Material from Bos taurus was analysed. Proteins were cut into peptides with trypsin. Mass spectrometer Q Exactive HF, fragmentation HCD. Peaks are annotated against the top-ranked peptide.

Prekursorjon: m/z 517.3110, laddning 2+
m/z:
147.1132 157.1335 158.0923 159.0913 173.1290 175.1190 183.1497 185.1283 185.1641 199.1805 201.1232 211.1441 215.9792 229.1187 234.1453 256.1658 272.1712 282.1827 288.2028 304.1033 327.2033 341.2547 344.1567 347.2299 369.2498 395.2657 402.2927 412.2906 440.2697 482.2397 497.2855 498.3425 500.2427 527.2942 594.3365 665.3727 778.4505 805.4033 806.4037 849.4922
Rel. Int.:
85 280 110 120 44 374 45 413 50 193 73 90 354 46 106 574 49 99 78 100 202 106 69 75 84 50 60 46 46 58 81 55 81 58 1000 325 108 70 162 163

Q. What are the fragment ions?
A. y1 = 175.12, y5 = 497.29, y6 = 594.34, y7 = 665.37, y8 = 778.45, y9 = 849.49, b2 = 185.13, b3 = 256.17, b4 = 369.25, y1-NH3 = 158.09, a2 = 157.13, a4 = 341.25, internal-LAP = 282.18

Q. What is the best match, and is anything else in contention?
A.
#1 ALALAPGPPAR, 99%

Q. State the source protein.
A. Microtubule associated protein 1A (MAP1A, A0A3Q1M9Z4), residues 2525 to 2535.

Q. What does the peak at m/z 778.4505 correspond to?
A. The peak at m/z 778.4505 comes from y8, that is, the last 8 residues (LAPGPPAR), charge 1+.

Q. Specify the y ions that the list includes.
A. y1, y5, y6, y7, y8 and y9.